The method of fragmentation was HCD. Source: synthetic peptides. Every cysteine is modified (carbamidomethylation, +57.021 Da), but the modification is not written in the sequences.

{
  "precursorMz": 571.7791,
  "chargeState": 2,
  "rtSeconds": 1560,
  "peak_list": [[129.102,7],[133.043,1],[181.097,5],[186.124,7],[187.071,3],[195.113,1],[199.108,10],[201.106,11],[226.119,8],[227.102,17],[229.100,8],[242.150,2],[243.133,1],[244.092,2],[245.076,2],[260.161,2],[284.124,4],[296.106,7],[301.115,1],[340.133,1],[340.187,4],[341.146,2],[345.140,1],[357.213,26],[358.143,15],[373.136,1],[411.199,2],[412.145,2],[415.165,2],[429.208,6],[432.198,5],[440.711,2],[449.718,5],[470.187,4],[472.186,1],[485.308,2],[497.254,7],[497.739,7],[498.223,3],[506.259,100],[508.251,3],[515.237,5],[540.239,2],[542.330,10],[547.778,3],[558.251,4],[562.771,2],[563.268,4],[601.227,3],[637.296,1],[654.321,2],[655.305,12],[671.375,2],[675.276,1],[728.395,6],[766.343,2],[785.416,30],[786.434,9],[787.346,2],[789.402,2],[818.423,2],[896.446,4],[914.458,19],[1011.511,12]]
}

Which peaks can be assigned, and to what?
260.161 [y2], 357.213 [y3], 485.308 [y4], 542.330 [y5], 671.375 [y6], 728.395 [y7], 785.416 [y8], 914.458 [y9], 1011.511 [y10], 506.259 [y10(2+)], 229.100 [b2], 358.143 [b3], 415.165 [b4], 472.186 [b5], 601.227 [b6], 242.150 [y2-H2O], 243.133 [y2-NH3], 340.187 [y3-NH3], 896.446 [y9-H2O], 497.254 [y10-H2O(2+)], 340.133 [b3-H2O], 201.106 [a2], 562.771 [prec-H2O(2+)], 563.268 [prec-NH3(2+)], 186.124 [int(GK)], 187.071 [int(EG)], 199.108 [int(PE-CO)], 226.119 [int(PQ)], 227.102 [int(PE)], 244.092 [int(EGG)], 284.124 [int(PEG)], 301.115 [int(GGEG)], 341.146 [int(PEGG)], 373.136 [int(EGGE)], 470.187 [int(PEGGE)]

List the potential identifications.
MPEGGEGKPQL
Confidence: 99%

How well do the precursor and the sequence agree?
Error in ppm: -0.1 (calculated m/z 571.7792).

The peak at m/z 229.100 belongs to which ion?
You are looking at b2 at m/z 229.100, which corresponds to the first 2 residues (MP), charge 1+.

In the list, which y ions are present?
y2, y3, y4, y5, y6, y7, y8, y9 and y10.